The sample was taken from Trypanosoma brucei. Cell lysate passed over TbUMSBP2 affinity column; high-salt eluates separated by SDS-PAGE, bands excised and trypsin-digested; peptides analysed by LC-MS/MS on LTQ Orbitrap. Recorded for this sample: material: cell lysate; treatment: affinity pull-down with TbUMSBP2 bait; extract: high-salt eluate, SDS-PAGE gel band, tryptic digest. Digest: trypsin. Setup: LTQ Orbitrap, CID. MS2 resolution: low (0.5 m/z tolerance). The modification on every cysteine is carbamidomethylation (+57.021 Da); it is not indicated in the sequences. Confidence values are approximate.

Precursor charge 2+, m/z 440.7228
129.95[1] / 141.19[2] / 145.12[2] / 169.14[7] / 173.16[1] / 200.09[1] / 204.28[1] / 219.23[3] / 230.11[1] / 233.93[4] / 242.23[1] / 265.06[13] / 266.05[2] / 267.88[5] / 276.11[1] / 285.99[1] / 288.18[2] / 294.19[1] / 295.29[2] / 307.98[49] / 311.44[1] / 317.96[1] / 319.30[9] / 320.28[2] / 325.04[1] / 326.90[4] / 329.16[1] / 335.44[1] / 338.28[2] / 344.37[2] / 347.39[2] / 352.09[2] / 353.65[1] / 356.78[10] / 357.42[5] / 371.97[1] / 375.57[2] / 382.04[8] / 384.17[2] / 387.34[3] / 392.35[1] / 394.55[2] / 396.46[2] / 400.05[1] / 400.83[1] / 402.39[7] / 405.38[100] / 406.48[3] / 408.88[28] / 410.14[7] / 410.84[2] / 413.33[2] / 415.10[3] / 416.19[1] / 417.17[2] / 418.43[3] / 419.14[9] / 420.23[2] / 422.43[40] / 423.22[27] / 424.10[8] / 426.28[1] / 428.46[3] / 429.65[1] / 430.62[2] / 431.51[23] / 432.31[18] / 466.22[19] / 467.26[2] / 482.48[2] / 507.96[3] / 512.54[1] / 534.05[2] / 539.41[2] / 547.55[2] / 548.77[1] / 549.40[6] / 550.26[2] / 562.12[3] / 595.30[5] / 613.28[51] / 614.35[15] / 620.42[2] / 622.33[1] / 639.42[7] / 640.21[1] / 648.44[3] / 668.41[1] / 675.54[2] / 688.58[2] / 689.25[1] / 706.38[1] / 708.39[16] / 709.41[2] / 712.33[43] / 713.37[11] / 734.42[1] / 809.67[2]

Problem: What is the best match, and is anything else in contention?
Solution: APVFM(ox)GSR
How sure: 0.98

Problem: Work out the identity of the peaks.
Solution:
  169.14 b2
  319.30 y3
  356.78 y6^2
  405.38 y7^2
  415.10 b4
  431.51 parent-H2O^2
  466.22 y4
  467.26 y4+i
  595.30 y5-H2O
  613.28 y5
  614.35 y5+i
  712.33 y6
  713.37 y6+i